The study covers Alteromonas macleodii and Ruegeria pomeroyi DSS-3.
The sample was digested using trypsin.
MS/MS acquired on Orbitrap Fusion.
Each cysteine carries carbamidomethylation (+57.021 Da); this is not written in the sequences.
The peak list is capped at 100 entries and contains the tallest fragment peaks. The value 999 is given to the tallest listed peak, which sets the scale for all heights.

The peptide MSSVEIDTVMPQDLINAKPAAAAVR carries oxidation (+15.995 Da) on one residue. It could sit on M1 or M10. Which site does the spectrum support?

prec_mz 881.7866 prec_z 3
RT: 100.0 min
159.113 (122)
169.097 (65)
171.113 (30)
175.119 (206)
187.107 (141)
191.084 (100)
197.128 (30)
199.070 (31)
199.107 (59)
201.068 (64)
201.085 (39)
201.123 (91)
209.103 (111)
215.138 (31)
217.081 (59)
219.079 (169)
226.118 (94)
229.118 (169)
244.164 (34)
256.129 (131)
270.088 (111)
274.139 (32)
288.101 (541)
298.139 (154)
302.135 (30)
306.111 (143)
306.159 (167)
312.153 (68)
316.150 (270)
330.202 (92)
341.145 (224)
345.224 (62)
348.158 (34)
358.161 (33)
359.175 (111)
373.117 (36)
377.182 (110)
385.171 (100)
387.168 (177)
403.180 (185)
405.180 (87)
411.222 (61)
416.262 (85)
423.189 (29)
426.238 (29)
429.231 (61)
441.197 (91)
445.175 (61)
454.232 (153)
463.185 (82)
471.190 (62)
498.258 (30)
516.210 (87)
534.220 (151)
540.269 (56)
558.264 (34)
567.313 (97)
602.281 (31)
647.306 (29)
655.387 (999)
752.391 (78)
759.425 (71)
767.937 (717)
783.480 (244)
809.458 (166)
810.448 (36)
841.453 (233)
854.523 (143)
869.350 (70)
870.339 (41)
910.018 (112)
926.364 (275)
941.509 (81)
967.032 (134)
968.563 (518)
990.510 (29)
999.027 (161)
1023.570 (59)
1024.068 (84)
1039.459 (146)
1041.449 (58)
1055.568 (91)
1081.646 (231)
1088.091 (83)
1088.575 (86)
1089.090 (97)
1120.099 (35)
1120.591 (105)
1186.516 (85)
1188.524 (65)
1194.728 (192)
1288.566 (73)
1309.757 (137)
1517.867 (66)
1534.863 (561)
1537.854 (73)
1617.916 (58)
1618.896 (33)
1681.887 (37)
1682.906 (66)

Modified at M10: MSSVEIDTVM(+15.99)PQDLINAKPAAAAVR. Evidence: b2 at 219.079, y16++ at 841.453 and y19++ at 999.027. Fits M10. Does not fit M1.

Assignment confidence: 0.99
Annotated peaks:
159.113	int. SV-CO
169.097	int. PA
171.113	int. AV
175.119	y1
187.107	int. SV
191.084	a2
199.070	int. DT-H2O
201.068	b2-H2O
201.123	int. TV
217.081	int. DT
219.079	b2
226.118	int. PQ
229.118	int. VE
256.129	int. SSV-H2O
274.139	int. SSV
288.101	b3-H2O
298.139	int. SVE-H2O
306.111	b3
316.150	int. SVE
341.145	int. PQD
345.224	y3
348.158	int. TVM(+15.99)
358.161	int. EID
377.182	a4
387.168	b4-H2O
403.180	int. SSVE
405.180	b4
416.262	y4
429.231	int. SVEI
454.232	int. PQDL
463.185	int. DTVM(+15.99)
516.210	b5-H2O
534.220	b5
567.313	int. PQDLI
647.306	b6
655.387	y7
759.425	y15-NH3++
767.937	y15++
783.480	y8
809.458	y16-CH4SO++
841.453	y16++
854.523	y9
941.509	y18++
967.032	y19-CH4SO++
968.563	y10
990.510	y19-NH3++
999.027	y19++
1023.570	y20-CH4SO++
1024.068	y20-CH4SO++ isotope
1055.568	y20++
1081.646	y11
1088.091	y21-CH4SO++
1120.099	y21++
1188.524	b11-H2O
1194.728	y12
1309.757	y13
1534.863	y15